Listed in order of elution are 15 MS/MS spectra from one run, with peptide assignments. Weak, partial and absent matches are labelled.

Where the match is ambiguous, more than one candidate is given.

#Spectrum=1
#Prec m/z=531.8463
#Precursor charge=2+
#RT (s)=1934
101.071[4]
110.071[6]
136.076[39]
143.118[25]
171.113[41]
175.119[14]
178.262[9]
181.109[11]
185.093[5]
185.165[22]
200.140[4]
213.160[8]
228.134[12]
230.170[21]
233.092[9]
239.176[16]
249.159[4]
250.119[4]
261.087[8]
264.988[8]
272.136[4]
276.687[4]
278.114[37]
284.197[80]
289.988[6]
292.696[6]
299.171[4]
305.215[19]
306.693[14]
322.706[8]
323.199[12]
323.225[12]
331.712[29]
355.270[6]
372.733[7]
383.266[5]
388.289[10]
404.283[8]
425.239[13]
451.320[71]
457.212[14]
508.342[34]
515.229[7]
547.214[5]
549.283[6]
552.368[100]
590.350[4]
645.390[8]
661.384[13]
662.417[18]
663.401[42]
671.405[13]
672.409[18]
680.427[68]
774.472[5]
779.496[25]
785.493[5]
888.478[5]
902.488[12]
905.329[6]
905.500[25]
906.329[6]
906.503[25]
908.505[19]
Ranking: {"GILVQTK(tmtpro)": "confident, 98%"}
Chemical formula: C42[13C]7H88N10[15N]2O13; Error: +1.0 ppm; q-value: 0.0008; From protein: Histone H1.2 (H1-2, P15864)
Explained peaks:
ion	m/z
immonium Q	101.071
a2	143.118
b2	171.113
int LV-CO	185.165
int VQ-CO	200.140
int LV	213.160
int VQ	228.134
b3	284.197
intact tag	305.215
a4	355.270
b4	383.266
y1	451.320
y2	552.368
y3-H2O	662.417
y3-NH3	663.401
y3	680.427
y4	779.496

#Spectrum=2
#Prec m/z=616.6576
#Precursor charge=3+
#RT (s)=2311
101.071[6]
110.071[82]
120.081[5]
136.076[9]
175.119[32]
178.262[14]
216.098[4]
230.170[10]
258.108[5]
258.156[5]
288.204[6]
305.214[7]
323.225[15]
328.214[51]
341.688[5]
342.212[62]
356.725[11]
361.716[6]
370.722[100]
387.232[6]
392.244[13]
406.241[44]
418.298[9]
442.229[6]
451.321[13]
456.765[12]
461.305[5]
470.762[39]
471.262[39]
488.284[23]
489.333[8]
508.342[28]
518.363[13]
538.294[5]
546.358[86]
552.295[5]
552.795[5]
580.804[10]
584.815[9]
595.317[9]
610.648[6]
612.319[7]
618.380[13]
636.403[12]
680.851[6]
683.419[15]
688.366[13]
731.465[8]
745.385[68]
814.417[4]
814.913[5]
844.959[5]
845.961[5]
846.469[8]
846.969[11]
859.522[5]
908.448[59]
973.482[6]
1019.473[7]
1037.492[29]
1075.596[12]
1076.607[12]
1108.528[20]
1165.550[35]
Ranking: no reliable match

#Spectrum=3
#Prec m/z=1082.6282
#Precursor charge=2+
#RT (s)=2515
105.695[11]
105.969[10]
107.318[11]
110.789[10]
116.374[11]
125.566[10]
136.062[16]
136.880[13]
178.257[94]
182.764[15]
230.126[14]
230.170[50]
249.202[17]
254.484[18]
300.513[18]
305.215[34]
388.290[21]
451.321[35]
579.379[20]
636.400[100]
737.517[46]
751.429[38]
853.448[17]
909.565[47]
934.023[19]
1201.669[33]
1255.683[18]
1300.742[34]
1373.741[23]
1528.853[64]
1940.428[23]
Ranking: {"(tmtpro)-K(tmtpro)GDEYVIN(deam)GQK(tmtpro)": "confident, 99%"}
Chemical formula: C78[13C]21H161N17[15N]6O29; Error: +2.8 ppm; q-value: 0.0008; From protein: Medium-chain specific acyl-CoA dehydrogenase, mitochondrial (Acadm, P45952)
Explained peaks:
ion	m/z
intact tag	305.215
y1	451.321
y2	579.379
y3	636.400
b1	737.517
y4	751.429
b3	909.565
b5	1201.669
y8	1255.683
b6	1300.742
b8	1528.853

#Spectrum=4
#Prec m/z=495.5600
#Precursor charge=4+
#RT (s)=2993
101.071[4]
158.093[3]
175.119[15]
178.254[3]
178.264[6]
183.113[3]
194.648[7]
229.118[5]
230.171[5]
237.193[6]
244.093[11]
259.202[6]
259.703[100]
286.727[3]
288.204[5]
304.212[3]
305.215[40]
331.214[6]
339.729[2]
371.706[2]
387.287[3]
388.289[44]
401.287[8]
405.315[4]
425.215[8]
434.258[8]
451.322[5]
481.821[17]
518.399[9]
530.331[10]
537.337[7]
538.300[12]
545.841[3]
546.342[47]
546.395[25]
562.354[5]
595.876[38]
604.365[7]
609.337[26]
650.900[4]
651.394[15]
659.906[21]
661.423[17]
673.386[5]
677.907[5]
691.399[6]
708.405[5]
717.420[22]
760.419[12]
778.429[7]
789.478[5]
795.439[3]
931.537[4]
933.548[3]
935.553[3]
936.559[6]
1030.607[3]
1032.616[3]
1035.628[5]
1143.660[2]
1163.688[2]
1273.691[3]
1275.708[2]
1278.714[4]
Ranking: {"K(tmtpro)LDQVEK(tmtpro)ELLR": "confident, 99%"}
Chemical formula: C76[13C]14H157N19[15N]4O25; Error: +1.9 ppm; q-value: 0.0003; From protein: ATP synthase peripheral stalk subunit OSCP, mitochondrial (Atp5po, Q9DB20)
Explained peaks:
ion	m/z
immonium Q	101.071
y1-NH3	158.093
y1	175.119
int LD	229.118
int DQ	244.093
y2	288.204
intact tag	305.215
b3 2+	331.214
y3	401.287
a1	405.315
y5 2+	481.821
a2	518.399
y4	530.331
y6-H2O 2+	537.337
y6 2+	546.342
b2	546.395
int EK(tmtpro)	562.354
y7 2+	595.876
y8-H2O 2+	650.900
y8-NH3 2+	651.394
y8 2+	659.906
b3	661.423
int EK(tmtpro)E-H2O	673.386
int EK(tmtpro)E	691.399
y9 2+	717.420
b4	789.478

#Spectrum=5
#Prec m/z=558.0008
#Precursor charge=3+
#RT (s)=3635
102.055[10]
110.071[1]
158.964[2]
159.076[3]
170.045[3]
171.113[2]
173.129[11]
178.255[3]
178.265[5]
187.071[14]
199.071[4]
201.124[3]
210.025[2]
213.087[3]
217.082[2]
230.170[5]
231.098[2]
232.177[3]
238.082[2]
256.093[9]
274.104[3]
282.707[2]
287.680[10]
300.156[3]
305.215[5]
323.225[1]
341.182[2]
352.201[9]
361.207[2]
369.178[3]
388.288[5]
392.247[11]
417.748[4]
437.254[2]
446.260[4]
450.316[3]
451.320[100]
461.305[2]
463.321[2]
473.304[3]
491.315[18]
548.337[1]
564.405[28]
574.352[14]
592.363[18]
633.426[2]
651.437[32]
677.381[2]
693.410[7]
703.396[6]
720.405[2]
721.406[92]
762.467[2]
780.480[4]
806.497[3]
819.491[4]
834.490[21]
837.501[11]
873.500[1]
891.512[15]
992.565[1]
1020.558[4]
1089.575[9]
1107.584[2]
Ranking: {"(tmtpro)-SVTELGESLK(tmtpro) with an M+1 precursor": "confident, 99%"}
Chemical formula: C61[13C]14H129N13[15N]4O24; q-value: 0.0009; From protein: Dystrophin (Dmd, P11531)
Explained peaks:
ion	m/z
immonium E	102.055
int GE-CO	159.076
int LG	171.113
int VT-CO	173.129
int GE	187.071
int ES-H2O	199.071
int VT	201.124
int TE-H2O	213.087
int ES	217.082
int TE	231.098
int GES-H2O	256.093
int GES	274.104
y2 2+	282.707
int ELG	300.156
intact tag	305.215
b1	392.247
y1	451.320
a2	463.321
b2-H2O	473.304
b2	491.315
y2	564.405
b3-H2O	574.352
b3	592.363
y3-H2O	633.426
y3	651.437
a4	693.410
b4-H2O	703.396
b4	721.406
y4-H2O	762.467
y4	780.480
a5	806.497
y5-H2O	819.491
b5	834.490
y5	837.501
b6-H2O	873.500
b6	891.512
a7	992.565
b7	1020.558
b8-H2O	1089.575
b8	1107.584

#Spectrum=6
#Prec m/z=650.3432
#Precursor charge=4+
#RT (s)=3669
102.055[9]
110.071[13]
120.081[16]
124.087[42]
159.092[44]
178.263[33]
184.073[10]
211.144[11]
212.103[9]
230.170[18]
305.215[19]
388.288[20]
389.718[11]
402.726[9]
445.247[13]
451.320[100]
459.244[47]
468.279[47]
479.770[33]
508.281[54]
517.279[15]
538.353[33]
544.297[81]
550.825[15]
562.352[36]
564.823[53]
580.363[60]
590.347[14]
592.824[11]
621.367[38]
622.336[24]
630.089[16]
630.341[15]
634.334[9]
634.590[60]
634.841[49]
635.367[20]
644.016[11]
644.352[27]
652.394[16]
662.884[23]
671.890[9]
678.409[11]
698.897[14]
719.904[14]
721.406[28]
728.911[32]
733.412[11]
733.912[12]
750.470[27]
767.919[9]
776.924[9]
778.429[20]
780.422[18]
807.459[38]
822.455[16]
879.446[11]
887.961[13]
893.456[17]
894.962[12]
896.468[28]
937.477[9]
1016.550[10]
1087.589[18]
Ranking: {"(tmtpro)-FAQEHVAPLVSSMDENSK(tmtpro) with an M+1 precursor": "confident, 99%"}
Chemical formula: C101[13C]14H183N25[15N]4O36S; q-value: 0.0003; From protein: Short/branched chain specific acyl-CoA dehydrogenase, mitochondrial (Acadsb, Q9DBL1)
Explained peaks:
ion	m/z
immonium E	102.055
immonium H	110.071
immonium F	120.081
intact tag	305.215
y1	451.320
b5 2+	459.244
y2	538.353
b7 2+	544.297
b8 2+	592.824
y3-NH3	635.367
y3	652.394
b10 2+	698.897
b11-H2O 2+	733.412
b11-H2O 2+ isotope	733.912
b12-H2O 2+	776.924
b4	780.422
y5-NH3	879.446
y5	896.468
b6	1016.550
b7	1087.589

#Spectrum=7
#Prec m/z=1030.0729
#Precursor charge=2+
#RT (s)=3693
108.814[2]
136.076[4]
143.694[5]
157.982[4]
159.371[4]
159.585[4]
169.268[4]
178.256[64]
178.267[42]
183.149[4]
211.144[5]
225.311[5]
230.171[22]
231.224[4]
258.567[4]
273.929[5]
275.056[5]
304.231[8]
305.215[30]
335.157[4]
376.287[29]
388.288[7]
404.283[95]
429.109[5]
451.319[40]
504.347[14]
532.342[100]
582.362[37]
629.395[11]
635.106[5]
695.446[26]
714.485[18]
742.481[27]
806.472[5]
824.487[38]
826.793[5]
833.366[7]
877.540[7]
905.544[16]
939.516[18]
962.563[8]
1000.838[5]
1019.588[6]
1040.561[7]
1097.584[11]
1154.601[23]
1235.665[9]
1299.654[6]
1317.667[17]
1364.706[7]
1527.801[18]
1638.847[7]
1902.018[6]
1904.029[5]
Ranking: {"(tmtpro)-VQPIYGGTN(deam)EIMK(tmtpro)": "confident, 99%"}
Chemical formula: C80[13C]14H153N17[15N]4O27S; Error: -0.2 ppm; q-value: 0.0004; From protein: Long-chain specific acyl-CoA dehydrogenase, mitochondrial (Acadl, P51174)
Explained peaks:
ion	m/z
immonium Y	136.076
int PI-CO	183.149
int PI	211.144
intact tag	305.215
a1	376.287
b1	404.283
y1	451.319
a2	504.347
b2	532.342
y2	582.362
b3	629.395
y3	695.446
a4	714.485
b4	742.481
y4-H2O	806.472
y4	824.487
b5	905.544
y5	939.516
b6	962.563
b7	1019.588
y6	1040.561
y7	1097.584
y8	1154.601
b9	1235.665
y9-H2O	1299.654
y9	1317.667
b10	1364.706
y11	1527.801
y12-NH3	1638.847

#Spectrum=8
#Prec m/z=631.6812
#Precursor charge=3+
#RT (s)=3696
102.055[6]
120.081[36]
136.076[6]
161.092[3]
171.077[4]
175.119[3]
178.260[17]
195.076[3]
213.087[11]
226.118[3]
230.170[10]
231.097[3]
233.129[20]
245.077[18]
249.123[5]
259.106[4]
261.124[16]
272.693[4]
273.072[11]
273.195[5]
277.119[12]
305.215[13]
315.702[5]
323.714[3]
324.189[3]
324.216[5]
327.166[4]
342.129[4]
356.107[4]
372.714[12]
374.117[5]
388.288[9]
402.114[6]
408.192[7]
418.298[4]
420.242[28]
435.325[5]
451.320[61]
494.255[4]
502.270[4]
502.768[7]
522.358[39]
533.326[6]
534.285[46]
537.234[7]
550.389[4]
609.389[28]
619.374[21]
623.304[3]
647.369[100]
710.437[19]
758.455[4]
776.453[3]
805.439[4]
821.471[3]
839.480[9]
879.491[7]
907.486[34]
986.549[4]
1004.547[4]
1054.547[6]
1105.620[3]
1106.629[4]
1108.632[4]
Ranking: {"(tmtpro)-N(deam)NIPYFETSAK(tmtpro)": "confident, 98%"}
Chemical formula: C74[13C]14H135N15[15N]4O26; Error: +2.2 ppm; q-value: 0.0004; From protein: Ras-related protein Rab-7a (Rab7a, P51150)
Explained peaks:
ion	m/z
immonium E	102.055
immonium F	120.081
immonium Y	136.076
int ET-H2O	213.087
int ET	231.097
int PY-CO	233.129
int FE-CO	249.123
int FE-H2O	259.106
int PY	261.124
int FE	277.119
intact tag	305.215
int PYF	408.192
b1	420.242
y1	451.320
y2	522.358
b2	534.285
int PYFE	537.234
y3	609.389
a3	619.374
b3	647.369
y4	710.437
y5-H2O	821.471
y5	839.480
a5	879.491
b5	907.486
y6	986.549
b6	1054.547

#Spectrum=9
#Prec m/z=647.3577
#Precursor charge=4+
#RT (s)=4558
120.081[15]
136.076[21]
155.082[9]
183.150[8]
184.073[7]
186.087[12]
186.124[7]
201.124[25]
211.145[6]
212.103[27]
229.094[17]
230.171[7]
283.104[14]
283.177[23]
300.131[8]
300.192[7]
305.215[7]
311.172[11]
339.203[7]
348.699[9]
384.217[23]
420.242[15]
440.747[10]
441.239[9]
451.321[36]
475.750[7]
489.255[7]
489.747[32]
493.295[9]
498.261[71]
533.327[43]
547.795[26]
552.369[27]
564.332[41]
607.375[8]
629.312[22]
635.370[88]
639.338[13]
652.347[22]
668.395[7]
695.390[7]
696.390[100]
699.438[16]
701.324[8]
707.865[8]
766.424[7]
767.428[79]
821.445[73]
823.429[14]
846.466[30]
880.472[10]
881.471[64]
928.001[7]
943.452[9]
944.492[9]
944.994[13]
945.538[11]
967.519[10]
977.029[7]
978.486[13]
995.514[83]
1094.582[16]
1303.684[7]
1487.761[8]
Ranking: {"(tmtpro)-TSAAPGGVPLQPQDLEFTK(tmtpro) plus a sodium ion in place of a proton (+21.982 Da), site not determined": "fairly confident, 90%"}
From protein: Cytochrome b-c1 complex subunit 2, mitochondrial (Uqcrc2, Q9DB77)
Explained peaks:
ion	m/z
immonium F	120.081
int PGG	212.103
intact tag	305.215
int PGGV	311.172
int PLQ	339.203
y1	451.321
b2	493.295
y2	552.369
b3	564.332
a4	607.375
b4	635.370
y8 2+	652.347
y3	699.438
int PLQPQD(na)	701.324
y9-NH3 2+	707.865
y11 2+	821.445
b7	846.466
y14 2+	928.001
b8	945.538
y15-H2O 2+	967.519
y8	1303.684

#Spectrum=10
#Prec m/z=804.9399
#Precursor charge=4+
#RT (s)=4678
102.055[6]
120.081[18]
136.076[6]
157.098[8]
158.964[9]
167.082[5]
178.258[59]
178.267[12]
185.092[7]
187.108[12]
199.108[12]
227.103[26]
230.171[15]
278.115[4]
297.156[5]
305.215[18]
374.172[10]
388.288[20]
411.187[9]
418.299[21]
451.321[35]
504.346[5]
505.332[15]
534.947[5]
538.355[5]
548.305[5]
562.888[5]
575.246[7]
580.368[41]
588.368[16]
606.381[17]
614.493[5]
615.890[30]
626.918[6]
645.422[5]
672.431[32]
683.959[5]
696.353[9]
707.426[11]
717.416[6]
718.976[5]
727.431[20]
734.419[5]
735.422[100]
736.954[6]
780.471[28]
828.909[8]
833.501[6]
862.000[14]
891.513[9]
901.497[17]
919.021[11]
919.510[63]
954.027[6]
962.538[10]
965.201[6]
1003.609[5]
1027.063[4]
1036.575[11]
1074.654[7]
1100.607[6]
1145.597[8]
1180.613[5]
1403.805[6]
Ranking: {"(tmtpro)-LSTEPSPEFSNYSEIAK(tmtpro)FEK(tmtpro) with an M+1 precursor": "confident, 99%"}
Chemical formula: C128[13C]21H230N26[15N]6O45; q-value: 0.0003; From protein: Reticulon-4 (Rtn4, Q99P72)
Explained peaks:
ion	m/z
immonium E	102.055
immonium F	120.081
immonium Y	136.076
int PS-CO	157.098
int PS-H2O	167.082
int PS	185.092
int EP-CO	199.108
int EP	227.103
int NY	278.115
intact tag	305.215
int PEF	374.172
int EPSP	411.187
b1	418.299
y1	451.321
int AK(tmtpro)	504.346
b2	505.332
int PEFSN	575.246
y2	580.368
b3-H2O	588.368
b3	606.381
y5 2+	615.890
y6 2+	672.431
a4	707.426
b4-H2O	717.416
y3	727.431
b4	735.422
y7 2+	736.954
y8 2+	780.471
y9 2+	862.000
a6	891.513
b6-H2O	901.497
y10 2+	919.021
b6	919.510
y11-NH3 2+	954.027
y11 2+	962.538
y12-H2O 2+	1027.063
y13 2+	1100.607
b8	1145.597

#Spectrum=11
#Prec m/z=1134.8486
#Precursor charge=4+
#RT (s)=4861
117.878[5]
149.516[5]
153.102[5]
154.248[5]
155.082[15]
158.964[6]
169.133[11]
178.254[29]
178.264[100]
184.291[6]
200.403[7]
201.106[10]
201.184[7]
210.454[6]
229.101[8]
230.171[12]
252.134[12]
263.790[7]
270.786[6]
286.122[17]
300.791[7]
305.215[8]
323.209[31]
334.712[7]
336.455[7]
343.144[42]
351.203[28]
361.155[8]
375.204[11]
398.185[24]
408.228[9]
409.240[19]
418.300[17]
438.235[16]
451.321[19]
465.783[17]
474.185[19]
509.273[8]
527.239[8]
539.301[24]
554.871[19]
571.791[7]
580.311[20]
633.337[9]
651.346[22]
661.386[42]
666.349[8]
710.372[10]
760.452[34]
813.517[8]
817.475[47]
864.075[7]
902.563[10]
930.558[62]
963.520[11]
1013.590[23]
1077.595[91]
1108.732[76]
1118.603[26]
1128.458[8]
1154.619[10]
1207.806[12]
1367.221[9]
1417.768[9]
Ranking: {"(tmtpro)-IQDVGLM(ox)PMGGMVPGPVSAAAPASEAAEEEDVPK(tmtpro)QK(tmtpro) with an M+1 precursor": "fairly confident, 90%"}
Chemical formula: C178[13C]21H327N43[15N]6O63S3; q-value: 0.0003; From protein: Large ribosomal subunit protein bL12m (Mrpl12, Q9DB15)
Explained peaks:
ion	m/z
int PGP	252.134
int PMG	286.122
intact tag	305.215
int PMGG	343.144
int VPGP	351.203
b1	418.300
int PGPVS	438.235
y1	451.321
int PMGGM	474.185
int PGPVSA	509.273
y4 2+	554.871
b3	661.386
b4	760.452
b5	817.475
a6	902.563
b6	930.558
b7-CH4SO	1013.590
b7	1077.595
y4	1108.732
y15 2+	1118.603
y5	1207.806

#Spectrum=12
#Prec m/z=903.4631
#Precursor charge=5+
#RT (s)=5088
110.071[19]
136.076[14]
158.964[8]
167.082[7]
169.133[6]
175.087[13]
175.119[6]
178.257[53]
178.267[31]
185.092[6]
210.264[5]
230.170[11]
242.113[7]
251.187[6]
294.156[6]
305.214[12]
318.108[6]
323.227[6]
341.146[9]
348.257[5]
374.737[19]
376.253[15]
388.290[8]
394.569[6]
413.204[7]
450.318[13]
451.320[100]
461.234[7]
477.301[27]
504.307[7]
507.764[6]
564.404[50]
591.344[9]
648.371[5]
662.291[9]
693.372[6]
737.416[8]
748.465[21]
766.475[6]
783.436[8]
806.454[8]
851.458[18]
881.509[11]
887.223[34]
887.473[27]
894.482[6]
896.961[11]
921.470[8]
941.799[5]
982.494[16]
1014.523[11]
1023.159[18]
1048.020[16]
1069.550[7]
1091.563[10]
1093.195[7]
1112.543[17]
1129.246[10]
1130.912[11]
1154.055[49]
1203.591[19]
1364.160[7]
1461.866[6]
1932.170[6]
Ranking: {"(tmtpro)-ATPYNYPVPVRDDGNMPDVPSHPQDPLGPSLDW(ox)LK(tmtpro) with an M+1 precursor": "confident, 99%"}
Chemical formula: C191[13C]14H309N47[15N]4O61S; From protein: NADH dehydrogenase [ubiquinone] 1 alpha subcomplex subunit 3 (Ndufa3, Q9CQ91)
Explained peaks:
ion	m/z
immonium H	110.071
immonium Y	136.076
int PS-H2O	167.082
int PS	185.092
int GPS	242.113
intact tag	305.214
int DW(ox)	318.108
int PQD	341.146
a1	348.257
b1	376.253
int PSLD	413.204
y1	451.320
b2	477.301
y2	564.404
int PSHPQD	662.291
b4	737.416
y3-H2O	748.465
y3	766.475
b5	851.458
y4	881.509
b13 2+	896.961
b15 2+	982.494
b6	1014.523
b25 3+	1023.159
b16 2+	1048.020
b27 3+	1093.195
b18 2+	1154.055
b19 2+	1203.591
b22 2+	1364.160

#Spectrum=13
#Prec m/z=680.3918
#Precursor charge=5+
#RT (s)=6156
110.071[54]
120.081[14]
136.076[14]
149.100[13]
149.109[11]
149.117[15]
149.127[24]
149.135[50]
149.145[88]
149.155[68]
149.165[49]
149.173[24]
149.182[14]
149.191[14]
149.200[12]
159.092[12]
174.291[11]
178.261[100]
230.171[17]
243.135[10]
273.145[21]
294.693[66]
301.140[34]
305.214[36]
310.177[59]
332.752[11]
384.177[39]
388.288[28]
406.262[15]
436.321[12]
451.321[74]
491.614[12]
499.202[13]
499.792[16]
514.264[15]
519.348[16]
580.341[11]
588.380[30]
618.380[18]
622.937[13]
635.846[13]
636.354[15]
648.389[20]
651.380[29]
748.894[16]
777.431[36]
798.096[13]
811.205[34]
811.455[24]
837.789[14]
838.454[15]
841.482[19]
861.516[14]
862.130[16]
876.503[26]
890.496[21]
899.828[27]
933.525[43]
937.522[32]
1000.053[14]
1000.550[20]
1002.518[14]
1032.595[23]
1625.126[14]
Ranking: {"(tmtpro)-TIEEVIEK(tmtpro)GFEDDRIEALLHK(tmtpro) with an M+1 precursor": "fairly confident, 90%"}
Chemical formula: C134[13C]21H253N31[15N]6O46; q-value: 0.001; From protein: Presequence protease, mitochondrial (Pitrm1, Q8K411)
Explained peaks:
ion	m/z
immonium H	110.071
immonium F	120.081
y2 2+	294.693
intact tag	305.214
b1	406.262
y1	451.321
int DRIE	514.264
b2	519.348
y2	588.380
b3	648.389
b4	777.431
b5	876.503
b11-H2O 2+	933.525
b12 2+	1000.053
b12 2+ isotope	1000.550

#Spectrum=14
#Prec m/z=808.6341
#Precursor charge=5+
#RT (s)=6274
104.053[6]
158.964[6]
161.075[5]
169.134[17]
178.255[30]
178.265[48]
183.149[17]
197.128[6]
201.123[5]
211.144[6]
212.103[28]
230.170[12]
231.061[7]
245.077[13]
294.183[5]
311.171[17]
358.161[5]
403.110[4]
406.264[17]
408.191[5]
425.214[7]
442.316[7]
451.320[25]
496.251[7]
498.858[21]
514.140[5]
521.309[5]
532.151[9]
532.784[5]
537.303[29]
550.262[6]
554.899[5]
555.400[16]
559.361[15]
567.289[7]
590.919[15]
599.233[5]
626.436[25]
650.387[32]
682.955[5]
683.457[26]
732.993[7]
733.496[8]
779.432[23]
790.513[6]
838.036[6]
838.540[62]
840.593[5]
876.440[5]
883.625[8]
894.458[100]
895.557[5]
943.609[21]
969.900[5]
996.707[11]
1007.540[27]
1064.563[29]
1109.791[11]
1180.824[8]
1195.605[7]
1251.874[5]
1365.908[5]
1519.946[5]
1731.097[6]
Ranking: {"(tmtpro)-TMLEDLGMDDEGDDDPVPLPNVNAAILK(tmtpro)K(tmtpro) with an M+1 precursor": "confident, 99%"}
Chemical formula: C157[13C]21H292N36[15N]6O58S2; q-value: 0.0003; From protein: S-phase kinase-associated protein 1 (Skp1, Q9WTX5)
Explained peaks:
ion	m/z
immonium M	104.053
int PV-CO	169.134
int PL-CO	183.149
int PV	197.128
int PL	211.144
int PN	212.103
int DD	231.061
int ED	245.077
int PVP	294.183
int PNV	311.171
int LED	358.161
int GDDD	403.110
b1	406.264
int PNVN	425.214
y2 2+	442.316
y1	451.320
int PNVNA	496.251
y3 2+	498.858
int PLPNV	521.309
b2	537.303
y4 2+	555.400
y10 3+	559.361
int PNVNAA	567.289
y5 2+	590.919
y6 2+	626.436
b3	650.387
y7 2+	683.457
y8 2+	732.993
y8 2+ isotope	733.496
b4	779.432
y10 2+	838.540
b5-H2O	876.440
y2	883.625
b5	894.458
y12 2+	943.609
y3	996.707
b6	1007.540
b7	1064.563
y4	1109.791
y5	1180.824
b8	1195.605
y6	1251.874
y7	1365.908

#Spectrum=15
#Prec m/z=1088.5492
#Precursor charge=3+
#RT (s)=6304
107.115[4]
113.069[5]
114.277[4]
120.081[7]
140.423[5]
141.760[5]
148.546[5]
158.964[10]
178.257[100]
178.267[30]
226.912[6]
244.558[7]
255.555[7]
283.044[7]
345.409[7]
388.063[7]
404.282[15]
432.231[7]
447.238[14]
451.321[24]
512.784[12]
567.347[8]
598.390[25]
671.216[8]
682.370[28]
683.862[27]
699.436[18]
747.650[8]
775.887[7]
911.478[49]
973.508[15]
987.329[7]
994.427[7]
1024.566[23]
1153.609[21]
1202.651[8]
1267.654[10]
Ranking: {"(tmtpro)-VYDTQLENVEAFGGLSDFC(cam)NTFK(tmtpro) with an M+1 precursor": "confident, 99%"}
Chemical formula: C134[13C]14H222N30[15N]4O46S; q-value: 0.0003; From protein: Dysferlin (Dysf, Q9ESD7)
Explained peaks:
ion	m/z
immonium F	120.081
b1	404.282
y1	451.321
b2	567.347
y2	598.390
b3	682.370
y3	699.436
b5	911.478
y5	973.508
b6	1024.566
b7	1153.609
b8	1267.654

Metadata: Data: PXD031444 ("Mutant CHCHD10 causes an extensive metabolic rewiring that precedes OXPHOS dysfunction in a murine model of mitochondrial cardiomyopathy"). Species sampled: Mus musculus. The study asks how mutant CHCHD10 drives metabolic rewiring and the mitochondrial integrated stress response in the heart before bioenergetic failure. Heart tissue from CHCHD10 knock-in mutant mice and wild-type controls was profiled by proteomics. Experimental condition: material: heart. The peptides come from proteins digested with trypsin. The measurements used Orbitrap Fusion Lumos as the mass spectrometer and HCD for fragmentation.